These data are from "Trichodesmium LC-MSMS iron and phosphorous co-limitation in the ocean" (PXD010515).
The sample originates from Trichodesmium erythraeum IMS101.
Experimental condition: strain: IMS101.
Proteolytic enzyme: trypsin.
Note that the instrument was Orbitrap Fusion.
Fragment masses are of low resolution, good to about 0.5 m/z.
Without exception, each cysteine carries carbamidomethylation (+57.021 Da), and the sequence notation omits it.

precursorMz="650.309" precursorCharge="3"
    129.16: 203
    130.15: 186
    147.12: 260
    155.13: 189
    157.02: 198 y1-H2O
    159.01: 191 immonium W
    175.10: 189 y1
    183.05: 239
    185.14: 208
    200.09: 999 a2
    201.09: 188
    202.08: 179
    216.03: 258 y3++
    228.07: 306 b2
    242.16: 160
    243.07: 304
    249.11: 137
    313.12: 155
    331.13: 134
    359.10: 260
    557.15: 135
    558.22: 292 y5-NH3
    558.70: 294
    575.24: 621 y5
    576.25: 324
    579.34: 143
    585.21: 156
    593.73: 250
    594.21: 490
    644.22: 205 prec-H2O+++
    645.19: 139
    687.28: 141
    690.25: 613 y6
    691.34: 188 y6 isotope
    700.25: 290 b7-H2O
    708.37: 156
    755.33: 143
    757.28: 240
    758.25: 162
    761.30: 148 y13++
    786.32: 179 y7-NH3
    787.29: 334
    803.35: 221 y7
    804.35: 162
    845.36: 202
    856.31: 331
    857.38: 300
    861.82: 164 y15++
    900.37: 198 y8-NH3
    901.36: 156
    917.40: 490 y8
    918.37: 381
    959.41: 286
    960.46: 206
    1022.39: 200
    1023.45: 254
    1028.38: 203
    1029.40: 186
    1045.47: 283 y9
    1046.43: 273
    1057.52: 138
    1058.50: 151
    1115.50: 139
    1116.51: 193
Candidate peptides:
- NLSNSDSWQNLDSGQKR (99%)
Modified residues: none; Molecular formula: C79H125N27O31; Monoisotopic mass: 1947.9035 Da; Matched intensity: 38%; Species: Trichodesmium erythraeum; Precursor neutral mass: 1947.905 Da; Order not fixed by the main ion series: N1-L2, S3-N4, S5-W8, S13-G14, Q15-K16